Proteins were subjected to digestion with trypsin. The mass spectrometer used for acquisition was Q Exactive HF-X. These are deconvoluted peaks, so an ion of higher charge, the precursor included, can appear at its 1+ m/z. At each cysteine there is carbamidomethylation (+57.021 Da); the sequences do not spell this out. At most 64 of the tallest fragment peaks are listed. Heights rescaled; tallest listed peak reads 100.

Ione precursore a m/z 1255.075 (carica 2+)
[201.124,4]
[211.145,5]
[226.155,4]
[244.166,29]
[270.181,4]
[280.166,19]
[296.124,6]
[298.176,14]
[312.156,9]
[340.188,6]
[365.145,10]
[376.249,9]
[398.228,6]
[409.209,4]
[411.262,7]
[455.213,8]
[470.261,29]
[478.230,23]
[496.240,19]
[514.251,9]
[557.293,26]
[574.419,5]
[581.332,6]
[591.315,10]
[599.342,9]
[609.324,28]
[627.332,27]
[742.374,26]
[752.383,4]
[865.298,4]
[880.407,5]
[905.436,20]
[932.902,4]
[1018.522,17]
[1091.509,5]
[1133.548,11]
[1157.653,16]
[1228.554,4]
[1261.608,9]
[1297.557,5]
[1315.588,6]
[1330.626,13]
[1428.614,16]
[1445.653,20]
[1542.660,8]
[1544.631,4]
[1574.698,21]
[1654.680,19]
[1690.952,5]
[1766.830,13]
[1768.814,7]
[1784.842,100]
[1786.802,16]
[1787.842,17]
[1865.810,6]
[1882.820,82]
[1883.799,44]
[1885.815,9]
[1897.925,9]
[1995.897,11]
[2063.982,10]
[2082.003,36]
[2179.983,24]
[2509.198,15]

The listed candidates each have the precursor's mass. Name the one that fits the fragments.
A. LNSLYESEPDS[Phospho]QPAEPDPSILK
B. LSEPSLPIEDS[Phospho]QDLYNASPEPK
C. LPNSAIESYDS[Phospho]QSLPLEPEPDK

B, which is LSEPSLPIEDS[Phospho]QDLYNASPEPK.

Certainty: very high
Peak identities: 244.166 = y2 +PK, 470.261 = y4 +PE, 557.293 = y5 +S, 742.374 = y7 +NA, 905.436 = y8 +Y, 1018.522 = y9 +L, 1133.548 = y10 +D, 1261.608 = y11 +Q, 1428.614 = y12 +S[Phospho], 1882.820 = y16, 1995.897 = y17 +L, 2179.983 = y19 +PS, 201.124 = b2 +LS, 514.251 = b5 +EPS, 627.332 = b6 +L, 226.155 = y2-H2O, 1330.626 = y12-H3PO4, 1445.653 = y13-H3PO4, 1574.698 = y14-H3PO4, 1784.842 = y16-H3PO4, 932.902 = y16-H2O²⁺, 1897.925 = y17-H3PO4, 2082.003 = y19-H3PO4, 312.156 = b3-H2O, 409.209 = b4-H2O, 496.240 = b5-H2O, 609.324 = b6-H2O, 599.342 = a6, 211.145 = LP internal, 280.166 = PSL-H2O internal, 298.176 = PSL internal, 340.188 = PIE internal, 411.262 = SLPI internal, 455.213 = PIED internal